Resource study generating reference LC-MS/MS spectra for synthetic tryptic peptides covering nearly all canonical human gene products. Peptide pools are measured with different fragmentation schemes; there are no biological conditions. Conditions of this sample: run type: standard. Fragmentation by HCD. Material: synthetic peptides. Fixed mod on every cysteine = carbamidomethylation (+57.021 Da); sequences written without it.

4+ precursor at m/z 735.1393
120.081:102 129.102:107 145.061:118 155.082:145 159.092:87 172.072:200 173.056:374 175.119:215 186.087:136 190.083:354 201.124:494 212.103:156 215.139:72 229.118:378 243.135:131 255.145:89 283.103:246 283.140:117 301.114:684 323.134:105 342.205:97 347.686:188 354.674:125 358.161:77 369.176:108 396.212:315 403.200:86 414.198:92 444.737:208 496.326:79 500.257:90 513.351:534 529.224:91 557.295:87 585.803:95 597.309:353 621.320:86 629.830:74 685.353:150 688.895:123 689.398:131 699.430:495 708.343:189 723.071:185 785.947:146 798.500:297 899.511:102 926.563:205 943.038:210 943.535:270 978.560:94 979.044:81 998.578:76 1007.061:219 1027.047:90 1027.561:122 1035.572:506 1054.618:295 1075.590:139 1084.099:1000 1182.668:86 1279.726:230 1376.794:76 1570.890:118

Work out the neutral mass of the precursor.
(m/z − 1.00728) × 4 = 2936.528 Da.

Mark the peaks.
y1 175.119, y4 513.351, y5 699.430, y6 798.500, y7 926.563, y9 1054.618, y10 1182.668, y11 1279.726, y12 2+ 688.895, y14 1570.890, y14 2+ 785.947, y16 2+ 899.511, y17 2+ 943.038, y18 2+ 978.560, y19 2+ 1007.061, y20 2+ 1035.572, y21 2+ 1084.099, y21 3+ 723.071, b2 173.056, b3 301.114, b4 414.198, b5 529.224, y4-NH3 496.326, y21-NH3 2+ 1075.590, b3-H2O 283.103, a2 145.061, int PG 155.082, int GQ 186.087, int LD-CO 201.124, int PGG 212.103, int LE-CO 215.139, int LD 229.118, int LE 243.135, int PQG 283.140, int LDL 342.205, int DLE 358.161, W immonium 159.092, y12 2+ 13C 689.398, y17 2+ 13C 943.535

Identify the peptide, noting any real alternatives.
DGQLDLEPGGASARPPPPQGAQVWPKLR
Probability correct: 99%

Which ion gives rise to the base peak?
The peak at m/z 1084.099 belongs to y21 2+, i.e. the last 21 residues (PGGASARPPPPQGAQVWPKLR), charge 2+.

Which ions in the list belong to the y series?
y1, y4, y5, y6, y7, y9, y10, y11, y12, y14, y16, y17, y18, y19, y20 and y21.

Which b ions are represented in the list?
b2, b3, b4 and b5.